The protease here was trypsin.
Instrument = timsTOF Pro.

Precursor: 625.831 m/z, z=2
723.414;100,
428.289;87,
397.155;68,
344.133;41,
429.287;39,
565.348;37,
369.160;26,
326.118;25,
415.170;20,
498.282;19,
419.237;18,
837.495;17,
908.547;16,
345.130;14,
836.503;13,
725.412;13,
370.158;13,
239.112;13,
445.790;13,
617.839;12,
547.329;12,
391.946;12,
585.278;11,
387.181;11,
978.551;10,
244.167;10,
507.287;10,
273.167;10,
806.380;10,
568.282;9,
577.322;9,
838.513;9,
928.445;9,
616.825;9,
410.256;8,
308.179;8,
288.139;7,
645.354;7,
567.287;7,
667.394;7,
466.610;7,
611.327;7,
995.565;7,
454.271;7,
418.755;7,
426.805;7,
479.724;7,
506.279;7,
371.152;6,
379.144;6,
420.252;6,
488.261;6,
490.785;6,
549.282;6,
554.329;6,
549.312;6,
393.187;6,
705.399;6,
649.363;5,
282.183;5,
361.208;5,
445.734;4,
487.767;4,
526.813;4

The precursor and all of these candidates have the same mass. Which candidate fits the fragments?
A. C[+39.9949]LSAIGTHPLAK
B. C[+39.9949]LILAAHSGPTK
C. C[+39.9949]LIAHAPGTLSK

Candidate A.

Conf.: fairly confident, 90%
Ions assigned: y4 (428.289), y5 (565.348), y7 (723.414), y8 (836.503), y8++ (418.755), y9++ (454.271), y11++ (554.329), b3 (344.133), b4 (415.170), b6 (585.278), y6-NH3 (649.363), y7-H2O (705.399), b3-H2O (326.118), b4-H2O (397.155), precursor-H2O++ (616.825), internal PLA (282.183), internal GTHP (393.187)